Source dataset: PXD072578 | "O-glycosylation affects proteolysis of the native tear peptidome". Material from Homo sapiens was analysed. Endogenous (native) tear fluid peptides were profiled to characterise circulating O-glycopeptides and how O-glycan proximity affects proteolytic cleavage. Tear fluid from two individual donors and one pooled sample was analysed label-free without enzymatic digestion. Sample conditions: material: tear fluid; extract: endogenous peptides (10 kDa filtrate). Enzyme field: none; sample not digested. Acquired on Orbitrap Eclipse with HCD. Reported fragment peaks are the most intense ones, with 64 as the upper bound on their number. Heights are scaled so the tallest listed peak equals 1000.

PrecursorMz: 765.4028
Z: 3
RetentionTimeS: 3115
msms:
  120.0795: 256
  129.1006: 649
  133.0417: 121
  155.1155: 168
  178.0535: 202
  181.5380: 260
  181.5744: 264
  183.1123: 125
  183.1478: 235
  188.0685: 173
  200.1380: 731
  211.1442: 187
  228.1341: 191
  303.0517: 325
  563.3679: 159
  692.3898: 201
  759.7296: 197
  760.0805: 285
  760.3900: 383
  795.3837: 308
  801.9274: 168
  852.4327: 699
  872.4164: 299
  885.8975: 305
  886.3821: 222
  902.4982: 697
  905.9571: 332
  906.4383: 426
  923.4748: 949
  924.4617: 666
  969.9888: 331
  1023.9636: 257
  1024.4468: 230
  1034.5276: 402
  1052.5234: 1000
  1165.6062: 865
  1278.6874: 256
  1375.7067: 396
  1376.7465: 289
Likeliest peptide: NLKKC(cam)STSPLLEAC(cam)EFLRK
Est. probability: 0.99
Modified residues: carbamidomethylation on C5 and carbamidomethylation on C14
Molecular formula: C99H168N28O30S2
Monoisotopic mass: 2293.1923 Da
Mass error: -2.5 ppm
Intensity explained: 53%
Bonds covered: 9 of 18
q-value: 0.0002
Protein match: Lactotransferrin (LTF, P02788)
Residues: 692-710
Neutral mass: 2293.187 Da
Ions assigned: y8 = 1052.52, y7 = 923.47, y9 = 1165.61, a2 = 200.14, y6 = 852.43, y1-H2O = 129.10, y7-NH3 = 906.44, y15 2+ = 905.96, y16 2+ = 969.99, imm(F) = 120.08, y10 = 1278.69, PL-CO internal = 183.15, parent-NH3 3+ = 759.73, b2 = 228.13, PL internal = 211.14, y4 = 563.37, imm(C(cam)) = 133.04